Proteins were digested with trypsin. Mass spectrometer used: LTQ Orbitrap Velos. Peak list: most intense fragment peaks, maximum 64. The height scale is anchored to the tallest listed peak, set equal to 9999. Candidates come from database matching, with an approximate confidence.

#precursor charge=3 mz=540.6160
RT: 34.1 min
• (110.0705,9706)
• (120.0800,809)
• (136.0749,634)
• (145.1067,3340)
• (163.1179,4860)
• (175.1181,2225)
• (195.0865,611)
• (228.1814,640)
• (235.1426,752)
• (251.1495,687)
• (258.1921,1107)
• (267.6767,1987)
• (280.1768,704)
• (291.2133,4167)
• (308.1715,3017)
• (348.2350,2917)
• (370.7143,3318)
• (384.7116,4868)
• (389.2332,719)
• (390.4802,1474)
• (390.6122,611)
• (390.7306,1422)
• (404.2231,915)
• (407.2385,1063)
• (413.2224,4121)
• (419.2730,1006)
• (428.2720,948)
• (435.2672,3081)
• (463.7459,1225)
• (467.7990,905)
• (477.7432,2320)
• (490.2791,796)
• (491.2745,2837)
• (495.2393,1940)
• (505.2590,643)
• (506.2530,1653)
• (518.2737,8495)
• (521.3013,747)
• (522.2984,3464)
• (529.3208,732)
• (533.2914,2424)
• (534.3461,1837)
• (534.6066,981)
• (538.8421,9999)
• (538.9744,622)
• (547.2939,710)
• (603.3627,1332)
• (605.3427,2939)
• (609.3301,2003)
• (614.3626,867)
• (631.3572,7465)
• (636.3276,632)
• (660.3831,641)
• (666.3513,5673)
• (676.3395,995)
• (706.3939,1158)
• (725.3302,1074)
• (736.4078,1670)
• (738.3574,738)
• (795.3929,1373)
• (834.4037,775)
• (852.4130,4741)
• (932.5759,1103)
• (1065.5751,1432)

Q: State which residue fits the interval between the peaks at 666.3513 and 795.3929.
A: The match is glutamate (E): gap 129.0416, residue mass 129.0426.

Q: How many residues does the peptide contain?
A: It has 13 residues.

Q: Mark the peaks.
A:
| m/z | ion |
|---|---|
| 291.2133 | y1 |
| 348.2350 | y2 |
| 435.2672 | y3 |
| 522.2984 | y4 |
| 609.3301 | y5 |
| 666.3513 | y6 |
| 795.3929 | y7 |
| 852.4130 | y8 |
| 495.2393 | y9²⁺ |
| 258.1921 | b1 |
| 389.2332 | b2 |
| 518.2737 | b3 |
| 631.3572 | b4 |
| 384.7116 | b5²⁺ |
| 413.2224 | b6²⁺ |
| 477.7432 | b7²⁺ |
| 506.2530 | b8²⁺ |
| 834.4037 | y8-H2O |
| 490.2791 | a3 |
| 603.3627 | a4 |
| 534.6066 | parent-H2O³⁺ |
| 195.0865 | internal-HG |
| 251.1495 | internal-LH |
| 308.1715 | internal-LHG |
| 110.0705 | immonium H |
| 145.1067 | intact tag |

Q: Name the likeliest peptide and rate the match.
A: (+144.10)-LMELHGEGSSSGK(+144.10)
Chance of being right: 99%

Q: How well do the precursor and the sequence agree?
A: With a calculated m/z of 540.6149, the error comes to +2.1 ppm.

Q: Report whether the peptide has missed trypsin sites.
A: No, none.

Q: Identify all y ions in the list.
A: y1, y2, y3, y4, y5, y6, y7, y8 and y9.

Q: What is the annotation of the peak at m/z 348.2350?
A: The identity of the m/z 348.2350 peak is y2: the last 2 residues (GK), charge 1+.